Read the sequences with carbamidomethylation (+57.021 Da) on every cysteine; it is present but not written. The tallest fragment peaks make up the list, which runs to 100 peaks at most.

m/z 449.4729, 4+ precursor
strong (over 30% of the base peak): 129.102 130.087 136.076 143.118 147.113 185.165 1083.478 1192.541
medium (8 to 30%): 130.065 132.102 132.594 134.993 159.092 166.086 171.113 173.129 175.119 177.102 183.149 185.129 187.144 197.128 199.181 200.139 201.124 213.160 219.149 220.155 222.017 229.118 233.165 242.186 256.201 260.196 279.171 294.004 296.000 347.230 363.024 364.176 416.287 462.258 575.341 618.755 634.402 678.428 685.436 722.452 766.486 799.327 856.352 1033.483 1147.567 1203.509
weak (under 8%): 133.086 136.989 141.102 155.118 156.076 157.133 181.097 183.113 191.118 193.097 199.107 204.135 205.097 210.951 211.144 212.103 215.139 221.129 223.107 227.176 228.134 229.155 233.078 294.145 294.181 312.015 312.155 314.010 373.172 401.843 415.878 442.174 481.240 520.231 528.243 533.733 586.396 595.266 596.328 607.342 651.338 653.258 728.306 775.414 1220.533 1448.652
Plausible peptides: {"VITAFNDGLNHLDSLK with a calcium ion in place of two protons (+37.947 Da) (unlocalised)": "90%"}
Observed mass: 1793.862 Da
Peaks accounted for: y1-18 at 129.10 | y1-17 at 130.09 | y1 at 147.11 | a2 at 185.17 | b2 at 213.16 | y2-18 at 242.19 | y2 at 260.20 | y5-18^2 at 279.17 | y3 at 347.23 | y4 at 462.26 | y14^3 at 528.24 | y5 at 575.34 | b7 at 799.33 | b8 at 856.35 | b10 at 1083.48 | a11 at 1192.54 | b11-17 at 1203.51 | b11 at 1220.53 | b13 at 1448.65

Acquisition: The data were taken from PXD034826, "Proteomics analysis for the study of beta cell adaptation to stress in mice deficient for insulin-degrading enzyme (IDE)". The material is from Mus musculus. The study asks how deficiency of insulin-degrading enzyme (IDE) affects protein homeostasis and the unfolded protein response in pancreatic beta cells. Islets from three IDE knockout and three wild-type non-obese diabetic (NOD) mice were compared by label-free proteomics, each sample injected three times. The enzyme used for digestion was trypsin. Mass spectrometer used: timsTOF. Fragments with a clear isotope pattern were recalculated as singly charged ions.